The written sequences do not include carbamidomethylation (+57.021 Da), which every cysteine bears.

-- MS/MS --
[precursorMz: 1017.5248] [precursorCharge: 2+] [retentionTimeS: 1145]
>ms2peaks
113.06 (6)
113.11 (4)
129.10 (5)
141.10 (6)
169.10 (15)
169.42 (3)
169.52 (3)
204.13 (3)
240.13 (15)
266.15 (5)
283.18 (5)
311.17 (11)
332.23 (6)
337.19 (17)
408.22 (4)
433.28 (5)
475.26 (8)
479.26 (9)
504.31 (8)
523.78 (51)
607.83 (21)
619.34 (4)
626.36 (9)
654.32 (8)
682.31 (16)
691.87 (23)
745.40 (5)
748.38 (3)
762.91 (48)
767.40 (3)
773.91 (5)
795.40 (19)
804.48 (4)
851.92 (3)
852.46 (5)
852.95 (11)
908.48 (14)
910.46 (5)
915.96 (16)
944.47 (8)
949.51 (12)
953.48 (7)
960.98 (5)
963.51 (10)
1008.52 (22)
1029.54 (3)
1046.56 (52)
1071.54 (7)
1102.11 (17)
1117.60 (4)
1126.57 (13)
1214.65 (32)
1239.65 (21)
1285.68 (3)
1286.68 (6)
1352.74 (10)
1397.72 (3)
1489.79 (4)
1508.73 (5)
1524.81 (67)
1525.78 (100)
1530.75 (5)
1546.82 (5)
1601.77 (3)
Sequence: ITDSAGHILYSKEDATKGK
Estimated probability: 99%
Modifications: none
Chemical formula: C88H144N24O31
Calculated monoisotopic mass: 2033.0429 Da
Precursor error: -3.9 ppm
Intensity explained: 31%
Bonds covered: 16 of 18
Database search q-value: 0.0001
From protein: Transmembrane emp24 domain-containing protein 10 (TMED10, P49755)
Taxon: Homo sapiens
Precursor neutral mass: 2033.035 Da
Marked peaks:
- y2, 204.13
- y3, 332.23
- y4, 433.28
- y5, 504.31
- y6, 619.34
- y7, 748.38
- y9, 963.51
- y10, 1126.57
- y11, 1239.65
- y12, 1352.74
- y13, 1489.79
- y13^2, 745.40
- y14, 1546.82
- y14^2, 773.91
- y16^2, 852.95
- y17^2, 910.46
- y18^2, 960.98
- b7, 682.31
- b8, 795.40
- b9, 908.48
- b10, 1071.54
- b12, 1286.68
- b14, 1530.75
- b15, 1601.77
- b16^2, 851.92
- b17^2, 915.96
- b18^2, 944.47
- y1-H2O, 129.10
- a7, 654.32
- a8, 767.40
- p-H2O^2, 1008.52

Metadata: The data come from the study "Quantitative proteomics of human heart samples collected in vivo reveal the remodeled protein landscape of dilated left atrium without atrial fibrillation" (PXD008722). Biological source: Homo sapiens. Conditions of this sample: material: right atrium biopsy; clinical group: mitral valve regurgitation; fraction: 3. Proteins were digested with trypsin. Acquisition: HCD on Q Exactive.